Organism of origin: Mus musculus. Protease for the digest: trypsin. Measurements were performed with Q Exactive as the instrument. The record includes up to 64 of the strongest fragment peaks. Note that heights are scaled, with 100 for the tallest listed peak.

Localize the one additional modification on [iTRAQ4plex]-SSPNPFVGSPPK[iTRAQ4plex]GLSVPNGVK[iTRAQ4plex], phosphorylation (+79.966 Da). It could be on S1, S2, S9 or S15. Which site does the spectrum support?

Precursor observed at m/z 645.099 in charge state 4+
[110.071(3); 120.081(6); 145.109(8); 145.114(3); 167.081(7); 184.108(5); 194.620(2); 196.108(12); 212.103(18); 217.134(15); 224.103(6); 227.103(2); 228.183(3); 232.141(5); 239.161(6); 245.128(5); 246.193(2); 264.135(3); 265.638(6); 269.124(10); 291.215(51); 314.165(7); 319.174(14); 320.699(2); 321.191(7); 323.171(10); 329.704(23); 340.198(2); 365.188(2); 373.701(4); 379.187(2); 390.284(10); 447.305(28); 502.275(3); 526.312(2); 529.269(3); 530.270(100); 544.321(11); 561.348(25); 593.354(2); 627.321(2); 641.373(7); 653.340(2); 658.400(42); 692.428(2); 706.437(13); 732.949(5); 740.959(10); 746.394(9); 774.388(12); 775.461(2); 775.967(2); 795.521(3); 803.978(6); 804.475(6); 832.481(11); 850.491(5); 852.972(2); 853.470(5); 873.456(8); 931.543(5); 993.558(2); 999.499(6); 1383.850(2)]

S9 fits y11^2 at 692.428, y12^2 at 740.959 and y11 at 1383.850; the alternative, S15, fails to. The modification must be on S9, not on S2, to fit b2 at 319.174, b4 at 530.270 and b6 at 774.388. Modification at S9 explains b2 at 319.174, b4 at 530.270 and b6 at 774.388; modification at S1 does not. The residue carrying it is S9: [iTRAQ4plex]-SSPNPFVGS[Phospho]PPK[iTRAQ4plex]GLSVPNGVK[iTRAQ4plex].

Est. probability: 99%
Fragment annotation:
| m/z | ion |
|---|---|
| 120.081 | F immonium |
| 145.109 | intact tag |
| 184.108 | int(PN-CO) |
| 212.103 | int(PN) |
| 217.134 | int(PF-CO) |
| 232.141 | b1 |
| 245.128 | int(PF) |
| 269.124 | int(PNG) |
| 291.215 | y1 |
| 319.174 | b2 |
| 321.191 | y5-NH3^2 |
| 329.704 | y5^2 |
| 390.284 | y2 |
| 447.305 | y3 |
| 502.275 | a4 |
| 530.270 | b4 |
| 544.321 | y4-NH3 |
| 561.348 | y4 |
| 627.321 | b5 |
| 641.373 | y5-NH3 |
| 658.400 | y5 |
| 692.428 | y11^2 |
| 740.959 | y12^2 |
| 746.394 | a6 |
| 774.388 | b6 |
| 775.461 | y13-H3PO4^2 |
| 775.967 | y13-H3PO4^2 isotope |
| 803.978 | y14-H3PO4^2 |
| 804.475 | y14-H3PO4^2 isotope |
| 852.972 | y14^2 |
| 873.456 | b7 |
| 999.499 | b9-H3PO4 |
| 1383.850 | y11 |